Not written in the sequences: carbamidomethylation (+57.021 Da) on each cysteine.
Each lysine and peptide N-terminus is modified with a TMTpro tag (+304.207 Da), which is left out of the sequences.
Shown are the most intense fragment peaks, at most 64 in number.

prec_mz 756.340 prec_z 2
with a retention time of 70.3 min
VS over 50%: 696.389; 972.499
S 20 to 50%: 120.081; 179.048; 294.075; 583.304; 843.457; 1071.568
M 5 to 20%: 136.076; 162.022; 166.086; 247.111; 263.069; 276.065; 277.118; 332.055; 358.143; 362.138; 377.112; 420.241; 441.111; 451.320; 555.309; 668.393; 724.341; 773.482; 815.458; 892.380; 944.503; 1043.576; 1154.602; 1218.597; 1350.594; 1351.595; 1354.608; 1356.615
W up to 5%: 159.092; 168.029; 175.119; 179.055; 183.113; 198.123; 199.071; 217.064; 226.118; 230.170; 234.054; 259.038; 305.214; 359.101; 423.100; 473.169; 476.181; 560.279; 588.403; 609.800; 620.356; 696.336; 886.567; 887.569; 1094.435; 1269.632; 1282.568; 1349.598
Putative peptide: DYIFEVM[Oxidation]DC
Probability: 0.99
Calculated mass: 1510.6645 Da | Intensity explained: 76% | Bonds covered: 8 of 8 | Source protein: Synapsin-2 (Syn2, Q64332) | Precursor neutral mass: 1510.665 Da | Termini: one end was not made by the enzyme | Order not shown by the fragments: none
Fragment matches: 120.081: F immonium, 136.076: Y immonium, 179.048: y1, 247.111: int. VM[Oxidation], 263.069: int. M[Oxidation]D, 276.065: y2-H2O, 277.118: int. FE, 294.075: y2, 305.214: cleaved tag, 362.138: int. VM[Oxidation]D, 377.112: y3-CH4SO, 420.241: b1, 423.100: y3-H2O, 441.111: y3, 476.181: y4-CH4SO, 555.309: a2, 583.304: b2, 668.393: a3, 696.389: b3, 724.341: precursor-CH4SO^2, 815.458: a4, 843.457: b4, 944.503: a5, 972.499: b5, 1043.576: a6, 1071.568: b6, 1154.602: b7-CH4SO, 1218.597: b7, 1269.632: b8-CH4SO

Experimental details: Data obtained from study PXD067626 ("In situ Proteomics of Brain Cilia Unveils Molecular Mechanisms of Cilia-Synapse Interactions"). In terms of species, the sample is from Mus musculus. Sample details: extract: streptavidin-enriched biotinylated proteins; fraction: fraction 3. Protease: trypsin. Fragmented using HCD.